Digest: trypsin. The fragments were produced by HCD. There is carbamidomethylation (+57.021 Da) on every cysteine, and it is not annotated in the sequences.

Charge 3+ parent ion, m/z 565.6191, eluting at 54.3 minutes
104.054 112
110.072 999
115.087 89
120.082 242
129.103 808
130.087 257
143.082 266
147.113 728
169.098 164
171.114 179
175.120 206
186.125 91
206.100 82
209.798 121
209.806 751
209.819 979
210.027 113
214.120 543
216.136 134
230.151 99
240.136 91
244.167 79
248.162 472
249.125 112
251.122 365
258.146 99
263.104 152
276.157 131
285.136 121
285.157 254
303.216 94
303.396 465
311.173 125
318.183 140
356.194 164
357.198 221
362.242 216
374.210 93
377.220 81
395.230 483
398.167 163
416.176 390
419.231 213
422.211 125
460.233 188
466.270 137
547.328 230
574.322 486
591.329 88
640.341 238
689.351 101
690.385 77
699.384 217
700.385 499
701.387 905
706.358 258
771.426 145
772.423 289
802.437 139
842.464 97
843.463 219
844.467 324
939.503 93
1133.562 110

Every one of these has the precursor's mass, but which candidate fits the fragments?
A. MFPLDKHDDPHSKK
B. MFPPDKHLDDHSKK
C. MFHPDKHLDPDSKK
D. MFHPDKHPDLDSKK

C fits best.

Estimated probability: 0.99
Peak assignments: 104.054 -> imm(M); 110.072 -> imm(H); 120.082 -> imm(F); 129.103 -> y1-H2O; 130.087 -> y1-NH3; 147.113 -> y1; 251.122 -> a2; 362.242 -> y3; 398.167 -> b3-H2O; 416.176 -> b3; 574.322 -> y5; 591.329 -> PDKHL internal; 640.341 -> y11²⁺; 689.351 -> y6; 706.358 -> PDKHLD internal; 802.437 -> y7; 939.503 -> y8